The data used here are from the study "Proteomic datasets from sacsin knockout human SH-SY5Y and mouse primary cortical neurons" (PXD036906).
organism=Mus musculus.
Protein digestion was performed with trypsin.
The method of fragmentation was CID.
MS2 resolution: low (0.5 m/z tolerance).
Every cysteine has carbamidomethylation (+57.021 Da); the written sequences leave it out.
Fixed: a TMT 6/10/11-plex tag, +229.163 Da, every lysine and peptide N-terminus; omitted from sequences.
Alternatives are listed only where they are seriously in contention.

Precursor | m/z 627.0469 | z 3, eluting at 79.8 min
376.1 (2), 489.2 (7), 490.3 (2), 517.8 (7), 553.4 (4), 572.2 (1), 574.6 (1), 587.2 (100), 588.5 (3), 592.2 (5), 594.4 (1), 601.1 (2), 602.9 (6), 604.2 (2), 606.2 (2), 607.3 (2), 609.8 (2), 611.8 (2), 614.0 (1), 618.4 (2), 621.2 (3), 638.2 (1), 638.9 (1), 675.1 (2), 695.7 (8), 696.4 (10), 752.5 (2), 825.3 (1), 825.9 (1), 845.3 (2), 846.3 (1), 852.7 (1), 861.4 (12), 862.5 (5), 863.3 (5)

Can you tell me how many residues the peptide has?
It has 12 residues.

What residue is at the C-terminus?
Lysine, written K.

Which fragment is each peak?
376.1: y1
489.2: y2
490.3: y2 13C
517.8: b6(2+)
553.4: b7(2+)
587.2: y3-NH3
602.9: b8(2+)
604.2: y3
696.4: b10(2+)
752.5: b11(2+)

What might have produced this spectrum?
1) GGGKFEAVADIK (near certain, 99%)

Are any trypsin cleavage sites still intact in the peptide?
Missed sites: 1, after K4.

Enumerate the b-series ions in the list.
b6, b7, b8, b10 and b11.

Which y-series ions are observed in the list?
y1, y2 and y3.